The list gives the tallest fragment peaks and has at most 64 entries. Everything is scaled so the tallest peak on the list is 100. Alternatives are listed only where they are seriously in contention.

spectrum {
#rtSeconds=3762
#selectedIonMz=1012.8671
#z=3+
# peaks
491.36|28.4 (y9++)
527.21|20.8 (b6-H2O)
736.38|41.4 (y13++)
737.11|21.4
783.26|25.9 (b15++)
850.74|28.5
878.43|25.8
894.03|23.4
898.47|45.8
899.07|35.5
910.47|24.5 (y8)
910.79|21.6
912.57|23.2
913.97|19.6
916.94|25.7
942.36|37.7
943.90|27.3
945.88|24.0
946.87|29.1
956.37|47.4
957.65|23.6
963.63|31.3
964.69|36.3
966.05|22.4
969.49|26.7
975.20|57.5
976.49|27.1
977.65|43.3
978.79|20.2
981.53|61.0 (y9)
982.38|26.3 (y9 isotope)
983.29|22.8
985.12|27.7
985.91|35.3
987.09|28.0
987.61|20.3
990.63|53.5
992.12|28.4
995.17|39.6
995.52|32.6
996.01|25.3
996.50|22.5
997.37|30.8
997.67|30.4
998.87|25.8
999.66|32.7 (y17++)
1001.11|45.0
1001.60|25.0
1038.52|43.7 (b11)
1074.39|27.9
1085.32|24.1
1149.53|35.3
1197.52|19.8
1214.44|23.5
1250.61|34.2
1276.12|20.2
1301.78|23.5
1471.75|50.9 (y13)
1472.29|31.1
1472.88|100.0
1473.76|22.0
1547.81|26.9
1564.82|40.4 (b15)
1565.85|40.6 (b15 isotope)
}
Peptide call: EGVSTAVSHGLWLNIPDYDAPTQLVKPK isolated at M+1 (0.55) or EGVSTAVSHGLWLN(+0.98)IPDYDAPTQLVKPK (0.05)
Observed mass: 3035.579 Da (M+1 peak)

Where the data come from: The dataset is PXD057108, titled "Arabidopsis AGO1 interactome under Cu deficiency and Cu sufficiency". Species of origin: Arabidopsis thaliana. Conditions of this sample: strain: Col-0; material: seedlings; time: 12 days growth; extract: Strep-Tactin affinity purification of TST-AGO1 complexes. The digest was prepared with trypsin. Instrument used: Orbitrap Fusion. Fragmentation used: CID. Fragment masses are of low resolution, good to about 0.5 m/z.